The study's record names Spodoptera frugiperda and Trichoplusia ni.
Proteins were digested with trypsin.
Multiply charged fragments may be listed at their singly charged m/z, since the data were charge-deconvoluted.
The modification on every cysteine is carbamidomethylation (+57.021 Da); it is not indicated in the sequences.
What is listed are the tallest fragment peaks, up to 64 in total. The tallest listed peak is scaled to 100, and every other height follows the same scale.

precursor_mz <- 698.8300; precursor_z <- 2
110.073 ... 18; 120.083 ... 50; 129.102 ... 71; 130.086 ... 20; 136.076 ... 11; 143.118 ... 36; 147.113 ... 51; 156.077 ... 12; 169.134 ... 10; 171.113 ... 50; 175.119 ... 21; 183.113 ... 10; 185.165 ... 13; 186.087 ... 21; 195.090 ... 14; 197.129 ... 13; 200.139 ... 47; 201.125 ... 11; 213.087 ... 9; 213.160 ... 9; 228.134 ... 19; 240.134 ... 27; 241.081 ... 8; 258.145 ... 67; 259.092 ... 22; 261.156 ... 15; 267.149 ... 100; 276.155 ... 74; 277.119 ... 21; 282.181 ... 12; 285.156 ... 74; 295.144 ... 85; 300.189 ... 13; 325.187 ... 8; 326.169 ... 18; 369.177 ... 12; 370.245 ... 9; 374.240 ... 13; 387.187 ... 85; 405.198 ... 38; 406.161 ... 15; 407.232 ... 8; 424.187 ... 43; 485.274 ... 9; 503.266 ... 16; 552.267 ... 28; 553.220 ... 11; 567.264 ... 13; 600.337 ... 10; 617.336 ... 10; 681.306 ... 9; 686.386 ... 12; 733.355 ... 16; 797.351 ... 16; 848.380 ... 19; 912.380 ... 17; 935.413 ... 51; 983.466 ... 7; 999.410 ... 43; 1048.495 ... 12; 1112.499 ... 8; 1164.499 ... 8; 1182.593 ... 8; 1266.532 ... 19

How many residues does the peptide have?
A total of 12 residues.

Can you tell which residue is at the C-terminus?
The residue is lysine (K).

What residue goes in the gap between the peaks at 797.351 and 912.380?
The separation is 115.029, consistent with aspartate (D) at residue mass 115.027.

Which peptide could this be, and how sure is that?
VANLSDTECM(+15.99)LK
Probability correct: 90%
Close rivals: nothing close

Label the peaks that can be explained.
285.156 b3, 129.102 y1-H2O, 935.413 y8-CH4SO, 147.113 y1, 171.113 b2, 999.410 y8, 143.118 a2, 130.086 y1-NH3, 848.380 y7-CH4SO, 912.380 y7, 797.351 y6, 733.355 y6-CH4SO, 503.266 y4-CH4SO, 567.264 y4, 1048.495 y9-CH4SO, 485.274 b5, 1112.499 y9, 407.232 y3

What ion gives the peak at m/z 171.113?
What appears at m/z 171.113 is b2, namely the first 2 residues (VA), charge 1+.